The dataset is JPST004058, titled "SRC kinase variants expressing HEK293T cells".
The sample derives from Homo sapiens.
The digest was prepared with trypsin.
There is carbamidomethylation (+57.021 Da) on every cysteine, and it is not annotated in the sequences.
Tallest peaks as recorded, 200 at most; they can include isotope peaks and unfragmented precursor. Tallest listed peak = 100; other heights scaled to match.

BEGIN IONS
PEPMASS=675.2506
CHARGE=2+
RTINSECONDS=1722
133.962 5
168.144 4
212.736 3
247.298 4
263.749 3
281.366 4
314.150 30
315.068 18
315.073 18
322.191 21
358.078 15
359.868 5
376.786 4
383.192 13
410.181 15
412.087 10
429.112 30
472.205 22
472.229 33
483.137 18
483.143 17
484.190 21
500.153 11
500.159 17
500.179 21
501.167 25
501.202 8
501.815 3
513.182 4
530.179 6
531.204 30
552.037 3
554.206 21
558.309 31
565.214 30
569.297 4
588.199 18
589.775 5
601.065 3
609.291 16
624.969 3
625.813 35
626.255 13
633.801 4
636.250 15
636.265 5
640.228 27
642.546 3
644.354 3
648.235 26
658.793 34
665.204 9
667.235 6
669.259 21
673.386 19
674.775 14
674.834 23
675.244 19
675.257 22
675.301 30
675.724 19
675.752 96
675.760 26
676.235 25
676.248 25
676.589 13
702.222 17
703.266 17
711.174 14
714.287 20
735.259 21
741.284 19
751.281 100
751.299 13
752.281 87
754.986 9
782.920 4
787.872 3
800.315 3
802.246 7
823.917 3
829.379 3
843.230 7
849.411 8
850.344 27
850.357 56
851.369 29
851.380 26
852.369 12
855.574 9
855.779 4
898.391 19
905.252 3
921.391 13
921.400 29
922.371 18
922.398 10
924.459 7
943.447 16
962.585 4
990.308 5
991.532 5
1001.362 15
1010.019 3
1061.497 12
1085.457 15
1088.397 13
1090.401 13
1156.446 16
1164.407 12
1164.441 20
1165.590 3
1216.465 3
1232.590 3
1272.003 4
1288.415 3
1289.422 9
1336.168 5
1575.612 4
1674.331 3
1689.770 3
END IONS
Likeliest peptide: ANY(+79.97)AVDAY(+79.97)FR
Confidence: almost certain
Mass error: -1.8 ppm
Bonds covered: 7 of 9
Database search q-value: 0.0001
Precursor neutral mass: 1348.487 Da
Order taken from the database: A1-N2, F9-R10
Ions assigned: 322.191 = y2, 565.214 = y3, 636.250 = y4, 751.281 = y5, 850.344 = y6, 921.391 = y7, 1164.407 = y8, 429.112 = b3, 500.153 = b4, 412.087 = b3-NH3, 626.255 = prec-H3PO4^2, 675.244 = prec^2, 752.281 = y5 13C, 922.398 = y7 13C